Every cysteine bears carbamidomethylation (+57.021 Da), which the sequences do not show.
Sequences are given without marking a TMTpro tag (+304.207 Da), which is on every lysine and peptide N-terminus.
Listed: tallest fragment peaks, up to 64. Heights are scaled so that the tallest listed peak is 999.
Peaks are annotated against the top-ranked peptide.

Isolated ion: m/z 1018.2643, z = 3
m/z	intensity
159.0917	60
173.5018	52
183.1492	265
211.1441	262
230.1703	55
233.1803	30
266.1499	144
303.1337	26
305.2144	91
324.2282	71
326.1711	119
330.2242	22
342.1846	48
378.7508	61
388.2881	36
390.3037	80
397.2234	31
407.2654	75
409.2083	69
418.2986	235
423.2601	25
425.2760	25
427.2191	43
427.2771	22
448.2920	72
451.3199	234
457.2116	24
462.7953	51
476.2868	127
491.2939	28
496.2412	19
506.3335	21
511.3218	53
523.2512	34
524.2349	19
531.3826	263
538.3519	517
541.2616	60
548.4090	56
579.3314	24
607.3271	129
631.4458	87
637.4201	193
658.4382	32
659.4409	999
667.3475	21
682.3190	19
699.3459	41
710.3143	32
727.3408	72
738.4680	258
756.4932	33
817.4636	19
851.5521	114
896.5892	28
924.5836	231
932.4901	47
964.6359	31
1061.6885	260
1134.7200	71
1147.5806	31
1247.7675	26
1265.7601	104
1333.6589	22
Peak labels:
mz,ion
659.44,b3
538.35,y2
183.15,int(PI-CO)
531.38,b2
211.14,int(PI)
1061.69,y7
738.47,y4
418.30,b1
451.32,y1
924.58,b6
637.42,y3
266.15,int(PPA)
607.33,int(PPAPIM)
476.29,int(PPAPI)
326.17,int(PLD)
851.55,y5
1265.76,b9
305.21,tag ion
631.45,a3
390.30,a1
727.34,int(PLDTNW)
1134.72,b8
324.23,int(PLL)
541.26,int(PLDTN)
159.09,imm W
342.18,int(PIM)
427.22,int(PLDT)
756.49,b4
397.22,int(WPL)
964.64,y6
896.59,a6
1247.77,y8
425.28,int(PLLT)
457.21,int(MPLD)
667.35,int(PIMPLD)
Suggested sequence: LLQPPAPIMPLDTNWPLLTVSK
Estimated confidence: very high
Not ruled out: n/a
Formula: C131[13C]14H236N28[15N]4O36S
Share of listed intensity explained: 83%
Bond coverage: 15 of 21
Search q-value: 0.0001
Observed mass: 3051.771 Da

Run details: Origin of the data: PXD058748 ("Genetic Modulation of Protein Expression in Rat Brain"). Source organism: Rattus norvegicus. Sample conditions: material: whole brain. The digesting enzyme was trypsin. Instrument: Orbitrap Fusion (fragmentation by HCD).